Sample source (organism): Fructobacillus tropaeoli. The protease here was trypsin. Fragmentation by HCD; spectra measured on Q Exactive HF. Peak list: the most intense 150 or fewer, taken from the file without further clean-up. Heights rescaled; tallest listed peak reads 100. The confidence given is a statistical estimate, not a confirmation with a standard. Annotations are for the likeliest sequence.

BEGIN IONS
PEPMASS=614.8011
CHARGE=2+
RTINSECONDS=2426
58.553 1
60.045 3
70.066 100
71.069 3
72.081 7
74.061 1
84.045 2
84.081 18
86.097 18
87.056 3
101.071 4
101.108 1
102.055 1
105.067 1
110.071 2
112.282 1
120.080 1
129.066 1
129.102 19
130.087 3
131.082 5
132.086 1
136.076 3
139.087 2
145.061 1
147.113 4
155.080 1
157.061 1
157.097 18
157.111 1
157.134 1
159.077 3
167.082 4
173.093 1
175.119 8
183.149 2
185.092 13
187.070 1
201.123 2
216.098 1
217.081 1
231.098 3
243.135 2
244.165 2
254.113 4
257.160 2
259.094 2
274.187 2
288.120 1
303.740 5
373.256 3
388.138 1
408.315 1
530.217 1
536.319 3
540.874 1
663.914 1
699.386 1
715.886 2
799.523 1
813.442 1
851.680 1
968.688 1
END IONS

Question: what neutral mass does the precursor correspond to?
It comes to 1227.588 Da, via (m/z − 1.00728) × 2.

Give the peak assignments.
60.045  imm S
70.066  imm P
71.069  imm P 13C
72.081  imm V
87.056  imm N
136.076  imm Y
145.061  int(SG)
157.097  a2
167.082  b2-18
175.119  y1
185.092  b2
254.113  b3-18
257.160  y2-17
274.187  y2
373.256  y3
530.217  b6
536.319  y4
699.386  y5

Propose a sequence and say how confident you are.
PSSGSNYYVVR 99%

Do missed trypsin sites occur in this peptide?
It has none.

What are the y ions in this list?
y1, y2, y3, y4 and y5.

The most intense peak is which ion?
m/z 70.066 is assigned as imm P, that is, the immonium ion of proline.

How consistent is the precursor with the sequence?
Since the calculated m/z is 614.8015, the error works out to -0.6 ppm.